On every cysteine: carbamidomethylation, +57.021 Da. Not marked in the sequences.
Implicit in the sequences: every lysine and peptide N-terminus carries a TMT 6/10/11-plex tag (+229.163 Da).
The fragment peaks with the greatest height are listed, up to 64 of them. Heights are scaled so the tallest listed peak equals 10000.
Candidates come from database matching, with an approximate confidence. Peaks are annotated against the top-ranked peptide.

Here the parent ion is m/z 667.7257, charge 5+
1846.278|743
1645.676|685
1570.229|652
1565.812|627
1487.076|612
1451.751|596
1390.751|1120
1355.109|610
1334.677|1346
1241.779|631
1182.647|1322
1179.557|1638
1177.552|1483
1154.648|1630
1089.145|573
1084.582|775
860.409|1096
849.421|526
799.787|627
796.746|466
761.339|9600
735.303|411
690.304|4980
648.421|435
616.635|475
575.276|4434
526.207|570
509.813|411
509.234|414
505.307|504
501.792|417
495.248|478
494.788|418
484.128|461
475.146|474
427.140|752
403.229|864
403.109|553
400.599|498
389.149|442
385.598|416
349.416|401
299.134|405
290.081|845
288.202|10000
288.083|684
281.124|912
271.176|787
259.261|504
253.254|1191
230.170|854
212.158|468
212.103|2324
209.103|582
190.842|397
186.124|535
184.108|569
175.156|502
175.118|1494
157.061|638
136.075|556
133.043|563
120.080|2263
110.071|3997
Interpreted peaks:
m/z 175.118: y1+ +R
m/z 288.202: y2+ +I
m/z 403.229: y3+ +D
m/z 575.276: y5+ +GD
m/z 690.304: y6+ +D
m/z 761.339: y7+ +A
m/z 860.409: y8+ +V
m/z 1182.647: b6+
m/z 1390.751: b8+ +HA
m/z 271.176: y2-NH3+
m/z 1154.648: a6+
m/z 184.108: int PN-CO
m/z 209.103: int HA
m/z 212.103: int PN
m/z 281.124: int PNS-H2O
m/z 288.083: int DGD
m/z 290.081: int CE
m/z 299.134: int PNS
m/z 389.149: int CEV
m/z 403.109: int DGDD
m/z 427.140: int HCE
m/z 526.207: int HCEV
m/z 110.071: imm(H)
m/z 120.080: imm(F)
m/z 133.043: imm(C(cam))
m/z 230.170: cleaved tag
Potential peptides:
- KHDDEVHAHCEVFPNSNVADGDDIR (90%)
Modified residues: only the fixed ones | Explained intensity: 69% | Precursor neutral mass: 3333.592 Da | Order not fixed by the main ion series: K1-V6, H7-A8, H9-N17, G21-D22

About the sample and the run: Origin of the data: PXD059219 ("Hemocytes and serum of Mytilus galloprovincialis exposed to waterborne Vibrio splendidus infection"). In terms of species, the sample is from Mytilus galloprovincialis. The peptides result from digestion with trypsin. The measurements were made on LTQ Orbitrap Elite.